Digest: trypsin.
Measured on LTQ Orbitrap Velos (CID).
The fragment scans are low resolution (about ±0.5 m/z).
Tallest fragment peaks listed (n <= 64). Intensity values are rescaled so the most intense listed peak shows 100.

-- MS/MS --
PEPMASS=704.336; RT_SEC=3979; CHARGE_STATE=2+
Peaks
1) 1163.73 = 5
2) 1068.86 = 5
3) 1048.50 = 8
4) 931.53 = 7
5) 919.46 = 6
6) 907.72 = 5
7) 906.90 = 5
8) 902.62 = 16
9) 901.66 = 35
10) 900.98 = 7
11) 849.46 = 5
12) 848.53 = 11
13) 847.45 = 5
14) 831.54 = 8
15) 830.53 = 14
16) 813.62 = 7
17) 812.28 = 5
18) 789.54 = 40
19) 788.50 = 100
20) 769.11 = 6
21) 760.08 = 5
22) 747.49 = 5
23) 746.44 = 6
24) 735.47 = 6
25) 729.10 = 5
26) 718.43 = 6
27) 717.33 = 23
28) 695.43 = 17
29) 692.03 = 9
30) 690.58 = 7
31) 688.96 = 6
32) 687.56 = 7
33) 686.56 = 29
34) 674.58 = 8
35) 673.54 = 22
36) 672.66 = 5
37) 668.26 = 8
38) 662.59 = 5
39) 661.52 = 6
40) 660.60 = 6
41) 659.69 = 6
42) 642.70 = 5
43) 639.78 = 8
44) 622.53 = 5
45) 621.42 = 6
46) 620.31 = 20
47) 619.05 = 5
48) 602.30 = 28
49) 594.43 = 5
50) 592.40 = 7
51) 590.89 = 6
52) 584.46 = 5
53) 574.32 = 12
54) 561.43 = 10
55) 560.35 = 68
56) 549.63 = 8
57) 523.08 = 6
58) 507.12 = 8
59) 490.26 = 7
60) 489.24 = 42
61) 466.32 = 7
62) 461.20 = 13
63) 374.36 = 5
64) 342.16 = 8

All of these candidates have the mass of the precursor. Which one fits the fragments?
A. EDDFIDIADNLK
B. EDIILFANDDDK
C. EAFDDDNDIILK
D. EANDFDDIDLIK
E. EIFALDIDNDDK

A, peptide EDDFIDIADNLK.

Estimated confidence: very high
Fragment ions:
342.16	b3-H2O
374.36	y3
489.24	y4
490.26	y4 iso1
507.12	b4
560.35	y5
561.43	y5 iso1
592.40	a5
602.30	b5-H2O
620.31	b5
621.42	b5 iso1
639.78	y11^2+
673.54	y6
674.58	y6 iso1
695.43	precursor-H2O^2+
717.33	b6-H2O
718.43	b6-H2O iso1
735.47	b6
788.50	y7
789.54	y7 iso1
830.53	b7-H2O
831.54	b7-H2O iso1
848.53	b7
849.46	b7 iso1
901.66	y8
902.62	y8 iso1
919.46	b8
1048.50	y9
1163.73	y10